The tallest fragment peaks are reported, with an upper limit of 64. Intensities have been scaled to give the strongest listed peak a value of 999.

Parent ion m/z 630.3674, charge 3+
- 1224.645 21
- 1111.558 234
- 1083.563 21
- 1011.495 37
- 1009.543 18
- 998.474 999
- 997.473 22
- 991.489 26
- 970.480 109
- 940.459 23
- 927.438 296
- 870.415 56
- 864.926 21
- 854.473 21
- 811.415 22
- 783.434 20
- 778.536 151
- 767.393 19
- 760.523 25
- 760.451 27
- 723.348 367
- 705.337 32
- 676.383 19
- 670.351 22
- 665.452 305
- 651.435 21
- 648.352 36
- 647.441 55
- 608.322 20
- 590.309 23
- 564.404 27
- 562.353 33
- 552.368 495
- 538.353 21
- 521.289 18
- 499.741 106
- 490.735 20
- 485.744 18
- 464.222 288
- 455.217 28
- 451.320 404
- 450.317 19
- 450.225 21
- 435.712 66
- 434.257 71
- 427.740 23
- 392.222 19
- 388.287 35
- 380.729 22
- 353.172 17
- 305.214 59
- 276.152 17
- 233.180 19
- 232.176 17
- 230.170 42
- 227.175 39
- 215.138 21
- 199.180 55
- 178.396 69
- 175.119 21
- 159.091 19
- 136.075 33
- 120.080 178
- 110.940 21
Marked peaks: y(1) +K[TMTpro] = 451.320; y(2) +T = 552.368; y(3) +L = 665.452; y(4) +I = 778.536; b(1) +[TMTpro]-E = 434.257; b(2) +S = 521.289; b(3) +S = 608.322; b(4) +D = 723.348; b(5) +F = 870.415; b(6) +G = 927.438; b(7) +A = 998.474; b(8) +I = 1111.558; b(9) +I = 1224.645; y(3)-H2O = 647.441; y(4)-H2O = 760.523; b(3)-H2O = 590.309; b(4)-H2O = 705.337; a(7) = 970.480; a(8) = 1083.563; internal II-CO = 199.180; internal LT = 215.138; internal II = 227.175; Imm-F = 120.080; tag ion = 305.214
What it could be:
1. [TMTpro]-ESSDFGAIILTK[TMTpro] 0.99
Monoisotopic mass: 1888.0803 Da; Backbone bonds with an ion: 11 of 11; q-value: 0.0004; From protein: Signal recognition particle subunit SRP54 (SRP54, P20424); Neutral mass: 1888.080 Da; Residues the ladder does not order: none

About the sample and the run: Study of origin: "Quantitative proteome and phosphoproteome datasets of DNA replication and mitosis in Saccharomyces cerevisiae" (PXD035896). The sample was prepared from Saccharomyces cerevisiae. The study profiles proteome and phosphoproteome changes during S-phase progression and mitotic arrest in budding yeast. Triplicate cultures were synchronized in G1 with alpha factor and released into fresh medium (harvested at 30 and 40 min, early and late S-phase) or into nocodazole (harvested at 90 min, mitotic arrest). Samples were multiplexed with TMT isobaric tags. Conditions of this sample: strain: W303; material: cells; genotype: wild type; medium: YEPD (yeast extract, peptone, glucose); method: TMT isobaric labelling. Digested with trypsin. Fragmentation technique: HCD.